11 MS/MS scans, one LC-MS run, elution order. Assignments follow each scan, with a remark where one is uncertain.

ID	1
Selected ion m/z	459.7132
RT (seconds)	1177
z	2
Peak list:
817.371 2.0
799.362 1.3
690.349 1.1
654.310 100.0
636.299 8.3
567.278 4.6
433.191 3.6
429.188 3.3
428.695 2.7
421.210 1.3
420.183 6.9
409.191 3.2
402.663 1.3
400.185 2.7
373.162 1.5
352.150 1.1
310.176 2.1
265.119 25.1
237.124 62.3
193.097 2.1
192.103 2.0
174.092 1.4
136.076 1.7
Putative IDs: {"TYSEQYK": 0.95}
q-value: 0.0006
Ions assigned:
mz,ion
136.08,imm. Y
237.12,a2
265.12,b2
310.18,y2
352.15,b3
400.19,y6-H2O(2+)
409.19,y6(2+)
421.21,y3-NH3
567.28,y4
636.30,y5-H2O
654.31,y5
799.36,y6-H2O
817.37,y6

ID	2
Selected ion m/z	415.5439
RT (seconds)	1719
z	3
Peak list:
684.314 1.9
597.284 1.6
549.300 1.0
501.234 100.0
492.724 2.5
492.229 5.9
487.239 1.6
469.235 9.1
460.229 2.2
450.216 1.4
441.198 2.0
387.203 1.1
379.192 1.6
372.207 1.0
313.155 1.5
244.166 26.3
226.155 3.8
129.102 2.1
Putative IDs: {"M[+15.9949]N[+0.9840]GKLPIDDPK": 0.25}
Ions assigned:
mz,ion
129.10,y1-H2O
226.16,y2-H2O
244.17,y2
441.20,internal-PIDD
492.23,b9-H2O(2+)
492.72,b9-NH3(2+)
501.23,b9(2+)
549.30,y10(2+)

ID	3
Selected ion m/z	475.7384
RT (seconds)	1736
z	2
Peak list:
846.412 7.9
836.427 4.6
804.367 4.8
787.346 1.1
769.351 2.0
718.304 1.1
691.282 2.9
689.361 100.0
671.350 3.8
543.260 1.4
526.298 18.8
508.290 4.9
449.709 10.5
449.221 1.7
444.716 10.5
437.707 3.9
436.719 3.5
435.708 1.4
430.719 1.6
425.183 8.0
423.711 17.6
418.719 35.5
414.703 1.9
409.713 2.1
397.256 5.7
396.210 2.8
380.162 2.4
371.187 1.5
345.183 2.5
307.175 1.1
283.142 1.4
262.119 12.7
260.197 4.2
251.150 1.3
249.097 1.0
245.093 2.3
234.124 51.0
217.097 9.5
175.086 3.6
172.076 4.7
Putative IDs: {"NFYEHLK": 0.99}
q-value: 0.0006
Ions assigned:
mz,ion
234.12,a2
245.09,b2-NH3
251.15,internal-HL
260.20,y2
262.12,b2
345.18,y5(2+)
397.26,y3
409.71,y6-H2O(2+)
418.72,y6(2+)
425.18,b3
508.29,y4-H2O
526.30,y4
671.35,y5-H2O
689.36,y5
691.28,b5
787.35,b6-NH3
804.37,b6
836.43,y6

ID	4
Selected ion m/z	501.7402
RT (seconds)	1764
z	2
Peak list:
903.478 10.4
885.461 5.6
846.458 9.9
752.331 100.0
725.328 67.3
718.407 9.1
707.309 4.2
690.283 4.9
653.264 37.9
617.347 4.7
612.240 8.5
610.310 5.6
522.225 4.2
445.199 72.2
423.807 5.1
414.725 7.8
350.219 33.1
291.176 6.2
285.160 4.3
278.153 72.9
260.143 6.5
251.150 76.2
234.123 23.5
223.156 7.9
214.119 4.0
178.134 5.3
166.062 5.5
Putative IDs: {"LHVMEDMK": 0.99}
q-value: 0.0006
Ions assigned:
mz,ion
223.16,a2
251.15,b2
260.14,y2-H2O
278.15,y2
350.22,b3
445.20,y7(2+)
522.23,y4
653.26,y5
725.33,b6
752.33,y6

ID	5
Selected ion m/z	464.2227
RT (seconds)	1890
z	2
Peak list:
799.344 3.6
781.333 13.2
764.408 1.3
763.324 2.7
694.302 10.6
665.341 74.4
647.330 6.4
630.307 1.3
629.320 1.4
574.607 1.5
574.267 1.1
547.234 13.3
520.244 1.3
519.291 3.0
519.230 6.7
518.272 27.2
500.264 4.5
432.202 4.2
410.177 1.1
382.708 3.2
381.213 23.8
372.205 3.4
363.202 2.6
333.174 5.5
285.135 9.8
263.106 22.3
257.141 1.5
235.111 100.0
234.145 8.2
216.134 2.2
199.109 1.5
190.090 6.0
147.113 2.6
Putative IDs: {"M[+31.9898]VFHFSK": 0.90}
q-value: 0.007
Ions assigned:
mz,ion
147.11,y1
216.13,y2-H2O
234.15,y2
235.11,a2
257.14,internal-FH-CO
263.11,b2
285.14,internal-FH
333.17,y5(2+)
363.20,y3-H2O
381.21,y3
382.71,y6(2+)
410.18,b3
432.20,internal-FHF
500.26,y4-H2O
518.27,y4
547.23,b4
647.33,y5-H2O
665.34,y5
694.30,b5
763.32,b6-H2O
764.41,y6
781.33,b6

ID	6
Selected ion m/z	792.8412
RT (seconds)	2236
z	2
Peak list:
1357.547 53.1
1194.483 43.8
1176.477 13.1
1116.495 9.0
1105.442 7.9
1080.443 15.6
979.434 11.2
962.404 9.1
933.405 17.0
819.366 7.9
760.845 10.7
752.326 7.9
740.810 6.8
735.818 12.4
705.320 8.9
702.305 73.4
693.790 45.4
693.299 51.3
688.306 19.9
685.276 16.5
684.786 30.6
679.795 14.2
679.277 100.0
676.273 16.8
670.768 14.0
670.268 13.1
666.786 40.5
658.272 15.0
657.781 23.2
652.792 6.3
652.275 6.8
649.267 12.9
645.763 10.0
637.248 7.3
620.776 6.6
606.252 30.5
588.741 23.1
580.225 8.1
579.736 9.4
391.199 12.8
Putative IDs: {"NIYNM[+15.9949]NNVHDTAY": 0.99}
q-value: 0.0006
Ions assigned:
mz,ion
391.20,b3
588.74,y10-H2O(2+)
606.25,y5
652.28,b5
657.78,b11-H2O(2+)
658.27,b11-NH3(2+)
666.79,b11(2+)
670.27,y11-H2O(2+)
670.77,y11-NH3(2+)
679.28,y11(2+)
693.30,b12-H2O(2+)
693.79,b12-NH3(2+)
702.31,b12(2+)
705.32,y6
735.82,y12(2+)
760.85,prec-CH4SO(2+)
819.37,y7
933.41,y8
962.40,b8-NH3
979.43,b8
1080.44,y9
1116.50,b9
1176.48,y10-H2O
1194.48,y10
1357.55,y11

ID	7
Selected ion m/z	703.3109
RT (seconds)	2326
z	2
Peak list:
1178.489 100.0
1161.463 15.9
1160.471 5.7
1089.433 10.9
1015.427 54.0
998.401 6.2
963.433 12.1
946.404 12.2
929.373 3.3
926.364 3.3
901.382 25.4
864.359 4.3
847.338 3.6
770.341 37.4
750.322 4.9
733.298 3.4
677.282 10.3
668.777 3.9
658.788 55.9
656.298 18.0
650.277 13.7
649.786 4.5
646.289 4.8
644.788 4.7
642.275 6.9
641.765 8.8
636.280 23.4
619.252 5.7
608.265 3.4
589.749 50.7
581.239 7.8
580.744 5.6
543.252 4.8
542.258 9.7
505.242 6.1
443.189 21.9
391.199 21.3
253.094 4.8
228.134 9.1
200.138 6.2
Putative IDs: {"NIYNMNNVHDTA": 0.99}
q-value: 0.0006
Ions assigned:
mz,ion
200.14,a2
228.13,b2
253.09,internal-HD
391.20,b3
443.19,y4
505.24,b4
542.26,y5
580.74,y10-H2O(2+)
581.24,y10-NH3(2+)
589.75,y10(2+)
608.27,b10(2+)
619.25,b5-NH3
636.28,b5
646.29,y11(2+)
649.79,b11-H2O(2+)
650.28,b11-NH3(2+)
656.30,y6
658.79,b11(2+)
733.30,b6-NH3
750.32,b6
770.34,y7
847.34,b7-NH3
864.36,b7
901.38,y8
946.40,b8-NH3
963.43,b8
998.40,y9-NH3
1015.43,y9
1160.47,y10-H2O
1161.46,y10-NH3
1178.49,y10

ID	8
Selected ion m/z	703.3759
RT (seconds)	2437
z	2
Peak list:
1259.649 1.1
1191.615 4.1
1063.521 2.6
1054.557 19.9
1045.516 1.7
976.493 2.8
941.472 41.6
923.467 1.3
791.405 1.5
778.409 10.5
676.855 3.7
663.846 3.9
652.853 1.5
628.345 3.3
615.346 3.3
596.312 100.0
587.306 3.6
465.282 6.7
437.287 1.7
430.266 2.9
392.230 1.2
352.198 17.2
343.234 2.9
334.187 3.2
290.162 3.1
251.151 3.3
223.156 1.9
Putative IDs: {"TIHIYYNASPVK": 0.99}
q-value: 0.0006
Ions assigned:
mz,ion
223.16,internal-IH-CO
251.15,internal-IH
334.19,b3-H2O
343.23,y3
352.20,b3
430.27,y4
437.29,a4
465.28,b4
587.31,y10-H2O(2+)
596.31,y10(2+)
615.35,y6
628.35,b5
652.85,y11(2+)
778.41,y7
791.41,b6
923.47,y8-H2O
941.47,y8
976.49,b8
1045.52,b9-H2O
1054.56,y9
1063.52,b9
1191.62,y10
1259.65,b11

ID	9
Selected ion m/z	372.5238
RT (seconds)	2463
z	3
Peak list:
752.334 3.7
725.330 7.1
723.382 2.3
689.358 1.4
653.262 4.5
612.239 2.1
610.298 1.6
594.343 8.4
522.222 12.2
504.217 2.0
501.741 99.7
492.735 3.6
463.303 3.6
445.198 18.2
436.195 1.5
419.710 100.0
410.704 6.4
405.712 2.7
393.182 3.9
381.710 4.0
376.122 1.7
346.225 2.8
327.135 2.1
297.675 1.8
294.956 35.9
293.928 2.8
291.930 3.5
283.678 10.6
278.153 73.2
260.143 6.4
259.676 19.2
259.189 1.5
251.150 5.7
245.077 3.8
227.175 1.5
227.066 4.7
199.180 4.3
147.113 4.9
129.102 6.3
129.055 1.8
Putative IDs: {"LLHVMEDMK": 0.99}
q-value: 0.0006
Ions assigned:
mz,ion
129.10,y1-H2O
147.11,y1
199.18,a2
227.07,internal-ED-H2O
227.18,b2
245.08,internal-ED
251.15,internal-LH
260.14,y2-H2O
278.15,y2
297.68,b5(2+)
327.14,y5(2+)
346.23,b3-H2O
393.18,y3
410.70,b7-H2O(2+)
419.71,b7(2+)
436.20,y7-H2O(2+)
445.20,y7(2+)
463.30,b4
492.74,y8-H2O(2+)
501.74,y8(2+)
504.22,y4-H2O
522.22,y4
594.34,b5
653.26,y5
723.38,b6
752.33,y6

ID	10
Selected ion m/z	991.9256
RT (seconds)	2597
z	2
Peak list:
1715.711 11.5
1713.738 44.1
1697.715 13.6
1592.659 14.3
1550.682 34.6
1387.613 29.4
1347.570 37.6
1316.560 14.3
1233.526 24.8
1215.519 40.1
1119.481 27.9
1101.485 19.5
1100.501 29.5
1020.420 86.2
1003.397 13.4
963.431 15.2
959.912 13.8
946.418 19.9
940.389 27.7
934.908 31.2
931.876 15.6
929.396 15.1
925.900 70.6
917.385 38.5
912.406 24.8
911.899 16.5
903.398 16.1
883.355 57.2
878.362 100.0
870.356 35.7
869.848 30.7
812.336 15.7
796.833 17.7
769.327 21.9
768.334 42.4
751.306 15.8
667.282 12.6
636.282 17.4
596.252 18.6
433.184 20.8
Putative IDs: {"NIYNMNNVHDTAYYHN": 0.99}
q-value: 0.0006
Ions assigned:
mz,ion
433.18,y3
596.25,y4
636.28,b5
667.28,y5
751.31,y6-NH3
768.33,y6
796.83,y13(2+)
869.85,y14-NH3(2+)
870.36,y14-NH3(2+) 13C
878.36,y14(2+)
883.36,y7
917.39,b15-NH3(2+)
925.90,b15(2+)
934.91,y15(2+)
946.42,b8-NH3
963.43,b8
1003.40,y8-NH3
1020.42,y8
1100.50,b9
1101.49,y9-H2O
1119.48,y9
1215.52,b10
1233.53,y10
1316.56,b11
1347.57,y11
1387.61,b12
1550.68,b13
1592.66,y13
1713.74,b14

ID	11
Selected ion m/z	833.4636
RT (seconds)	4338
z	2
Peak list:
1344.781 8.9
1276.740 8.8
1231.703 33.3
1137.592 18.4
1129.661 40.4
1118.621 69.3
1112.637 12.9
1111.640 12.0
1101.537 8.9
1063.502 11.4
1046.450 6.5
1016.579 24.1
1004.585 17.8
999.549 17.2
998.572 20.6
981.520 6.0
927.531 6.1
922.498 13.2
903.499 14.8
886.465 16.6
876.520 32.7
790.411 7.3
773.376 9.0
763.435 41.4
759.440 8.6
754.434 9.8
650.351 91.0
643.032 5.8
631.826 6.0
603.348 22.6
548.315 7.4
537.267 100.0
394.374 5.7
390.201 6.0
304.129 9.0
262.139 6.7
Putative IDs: {"ASYLLNQLIIFQDK": 0.99}
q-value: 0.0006
Ions assigned:
mz,ion
262.14,y2
304.13,b3-H2O
390.20,y3
537.27,y4
548.32,b5
650.35,y5
754.43,y12(2+)
763.44,y6
773.38,b7-NH3
790.41,b7
876.52,y7
886.47,b8-NH3
903.50,b8
998.57,b9-H2O
999.55,b9-NH3
1004.59,y8
1016.58,b9
1111.64,b10-H2O
1112.64,b10-NH3
1118.62,y9
1129.66,b10
1231.70,y10
1276.74,b11
1344.78,y11

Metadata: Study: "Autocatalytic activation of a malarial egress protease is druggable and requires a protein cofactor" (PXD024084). The sample was prepared from Plasmodium falciparum 3D7. Schizont lysates were immunoprecipitated with anti-HA magnetic beads, separated by SDS-PAGE, and Coomassie bands were excised and digested in-gel with trypsin. Nano-LC on a C18 EasySpray column, DDA on an Orbitrap Fusion Lumos. Conditions of this sample: material: schizonts (in human erythrocytes); extract: anti-HA immunoprecipitate, SDS-PAGE gel band; fraction: gel band J. Enzyme: trypsin. The instrument was Orbitrap Fusion Lumos, and the fragmentation method was CID.